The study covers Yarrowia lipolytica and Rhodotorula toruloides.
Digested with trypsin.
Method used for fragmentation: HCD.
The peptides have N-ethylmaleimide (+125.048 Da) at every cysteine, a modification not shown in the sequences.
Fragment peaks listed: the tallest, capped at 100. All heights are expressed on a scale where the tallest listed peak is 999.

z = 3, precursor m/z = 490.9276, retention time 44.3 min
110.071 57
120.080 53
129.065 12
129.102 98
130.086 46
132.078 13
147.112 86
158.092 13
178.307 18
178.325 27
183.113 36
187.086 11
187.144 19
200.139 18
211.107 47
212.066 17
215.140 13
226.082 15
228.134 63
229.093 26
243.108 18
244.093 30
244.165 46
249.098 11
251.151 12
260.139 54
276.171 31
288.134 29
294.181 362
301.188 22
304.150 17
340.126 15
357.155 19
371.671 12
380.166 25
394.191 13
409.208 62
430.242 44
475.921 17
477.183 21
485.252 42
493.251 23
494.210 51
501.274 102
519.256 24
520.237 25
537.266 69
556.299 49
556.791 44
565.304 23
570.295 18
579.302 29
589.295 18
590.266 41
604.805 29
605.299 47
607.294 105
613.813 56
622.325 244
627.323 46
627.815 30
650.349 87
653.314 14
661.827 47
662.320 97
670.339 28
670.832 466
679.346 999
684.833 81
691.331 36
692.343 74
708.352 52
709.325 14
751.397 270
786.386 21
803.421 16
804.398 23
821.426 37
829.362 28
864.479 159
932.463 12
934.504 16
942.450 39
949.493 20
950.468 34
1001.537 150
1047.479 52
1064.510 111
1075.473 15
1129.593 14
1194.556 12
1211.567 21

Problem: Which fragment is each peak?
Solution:
147.112 y1
294.181 y2
409.208 y3
537.266 y4
650.349 y5
751.397 y6
864.479 y7
1001.537 y8
501.274 y8++
1129.593 y9
565.304 y9++
622.325 y10++
679.346 y11++
228.134 b2
607.294 b5
304.150 b5++
821.426 b7
934.504 b8
589.295 b10++
129.102 y1-H2O
130.086 y1-NH3
276.171 y2-H2O
519.256 y4-H2O
520.237 y4-NH3
556.299 y9-H2O++
556.791 y9-NH3++
613.813 y10-NH3++
670.339 y11-H2O++
670.832 y11-NH3++
211.107 b2-NH3
590.266 b5-NH3
803.421 b7-H2O
804.398 b7-NH3
200.139 a2
579.302 a5
485.252 parent-NH3+++
187.144 internal IT-CO
215.140 internal IT
229.093 internal NN
243.108 internal NQ
244.093 internal QD
251.151 internal HI
380.166 internal NQH
493.251 internal NQHI
494.210 internal NNQH
110.071 immonium H
120.080 immonium F

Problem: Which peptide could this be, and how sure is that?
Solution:
1) INNQHITLQDFK (prob. 0.99)

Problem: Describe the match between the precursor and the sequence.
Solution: Expected m/z 490.9282; deviation -1.2 ppm.

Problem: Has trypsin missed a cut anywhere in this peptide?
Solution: No.

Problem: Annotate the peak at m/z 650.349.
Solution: The peak at m/z 650.349 comes from y5, that is, the last 5 residues (LQDFK), charge 1+.